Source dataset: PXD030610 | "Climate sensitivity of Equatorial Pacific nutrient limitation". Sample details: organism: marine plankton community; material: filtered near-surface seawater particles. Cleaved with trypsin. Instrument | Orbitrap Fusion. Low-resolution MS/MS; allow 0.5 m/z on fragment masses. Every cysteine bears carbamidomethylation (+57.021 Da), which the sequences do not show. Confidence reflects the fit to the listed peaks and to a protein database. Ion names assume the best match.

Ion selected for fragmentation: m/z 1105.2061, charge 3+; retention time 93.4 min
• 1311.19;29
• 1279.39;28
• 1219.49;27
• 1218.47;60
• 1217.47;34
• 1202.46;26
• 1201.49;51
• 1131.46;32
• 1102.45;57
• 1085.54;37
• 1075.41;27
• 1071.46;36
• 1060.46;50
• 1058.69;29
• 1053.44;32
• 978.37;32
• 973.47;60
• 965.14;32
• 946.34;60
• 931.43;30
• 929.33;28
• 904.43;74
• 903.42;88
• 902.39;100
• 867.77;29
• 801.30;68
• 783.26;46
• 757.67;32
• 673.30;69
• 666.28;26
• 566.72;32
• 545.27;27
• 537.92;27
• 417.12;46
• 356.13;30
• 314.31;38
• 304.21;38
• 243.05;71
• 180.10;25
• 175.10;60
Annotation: 175.10 y1, 243.05 b2, 304.21 y2, 356.13 b3, 417.12 y3, 545.27 y4, 666.28 y11++, 673.30 y5, 801.30 y6, 902.39 y7, 929.33 b8-NH3, 946.34 b8, 973.47 y8, 1102.45 y9, 1201.49 b11, 1202.46 b11 M+1, 1217.47 y10
Sequence: LELAQFDELAAFSQFASDLDEATQQQLER - very high
Modifications: none
Precursor mass error: +5.4 ppm
Explained intensity: 49%
Bonds covered: 15 of 28
Precursor neutral mass: 3312.596 Da
Order not shown by the fragments: L1-E2, A4-E8, L9-A11, F12-D18